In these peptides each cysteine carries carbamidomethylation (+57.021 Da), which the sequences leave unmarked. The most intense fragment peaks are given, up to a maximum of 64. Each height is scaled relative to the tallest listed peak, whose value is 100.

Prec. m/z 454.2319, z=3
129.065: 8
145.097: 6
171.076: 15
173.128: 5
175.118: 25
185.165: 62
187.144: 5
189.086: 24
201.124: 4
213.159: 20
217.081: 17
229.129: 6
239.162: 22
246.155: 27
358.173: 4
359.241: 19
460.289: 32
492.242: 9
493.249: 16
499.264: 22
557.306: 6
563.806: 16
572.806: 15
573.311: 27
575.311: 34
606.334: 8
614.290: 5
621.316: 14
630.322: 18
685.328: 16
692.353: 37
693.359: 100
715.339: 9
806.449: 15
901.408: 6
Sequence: TDLRNDADTIAR
Match probability: 0.99
Not ruled out: none
Mods: none; Chemical formula: C54H93N19O22; Monoisotopic mass: 1359.6743 Da; Mass error: -0.3 ppm; Matched intensity: 43%; Cleavages seen: 8 of 11; Neutral mass: 1359.674 Da; Stretches of unproven order: L3-D6
Labelled peaks: y1+ = 175.118; y2+ = 246.155; y3+ = 359.241; y4+ = 460.289; y5+ = 575.311; y10++ = 572.806; y11++ = 630.322; b2+ = 217.081; b6+ = 715.339; b6++ = 358.173; b8+ = 901.408; y2-NH3+ = 229.129; y5-H2O+ = 557.306; y10-H2O++ = 563.806; y11-H2O++ = 621.316; a2+ = 189.086; internal DLRN = 499.264

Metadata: Conditions of this sample: organism: Medusavirus; material: purified virus particles; extract: whole virion proteins, tryptic digest; genome: AP018495. Protease used: trypsin. Spectra from Q Exactive Plus.